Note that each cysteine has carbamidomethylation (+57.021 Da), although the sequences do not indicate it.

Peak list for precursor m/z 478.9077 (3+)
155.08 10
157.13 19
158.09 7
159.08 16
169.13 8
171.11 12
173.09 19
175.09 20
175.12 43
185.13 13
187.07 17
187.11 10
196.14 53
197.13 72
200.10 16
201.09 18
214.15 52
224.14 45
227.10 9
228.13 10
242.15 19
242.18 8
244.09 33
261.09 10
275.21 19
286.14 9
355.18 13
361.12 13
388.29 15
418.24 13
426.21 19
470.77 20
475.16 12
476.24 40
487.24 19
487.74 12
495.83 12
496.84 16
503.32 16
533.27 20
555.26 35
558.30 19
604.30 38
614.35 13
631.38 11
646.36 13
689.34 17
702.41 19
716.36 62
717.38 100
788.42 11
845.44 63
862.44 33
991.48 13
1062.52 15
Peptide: QLMAECAQDIKK
Assignment confidence: 0.99
Chemical formula: C59H103N17O20S2; Calculated mass: 1433.7007 Da; Protein match: Glutarate-semialdehyde dehydrogenase (davD, Q9I6M5); Protein positions: 240-251; Observed mass: 1433.701 Da; Stretches of unproven order: Q1-L2
Identified fragments: 275.21 y2, 388.29 y3, 503.32 y4, 631.38 y5, 702.41 y6, 862.44 y7, 991.48 y8, 1062.52 y9, 242.15 b2, 614.35 y5-NH3, 487.24 y8-H2O 2+, 487.74 y8-NH3 2+, 224.14 b2-H2O, 355.18 b3-H2O, 426.21 b4-H2O, 555.26 b5-H2O, 214.15 a2, 361.12 AEC internal, 475.16 CAQD internal

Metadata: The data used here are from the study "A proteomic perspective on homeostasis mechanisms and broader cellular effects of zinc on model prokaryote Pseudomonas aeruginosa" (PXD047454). Source species: Pseudomonas aeruginosa PAO1. The protease used was trypsin. Mass spectrometer used: Q Exactive.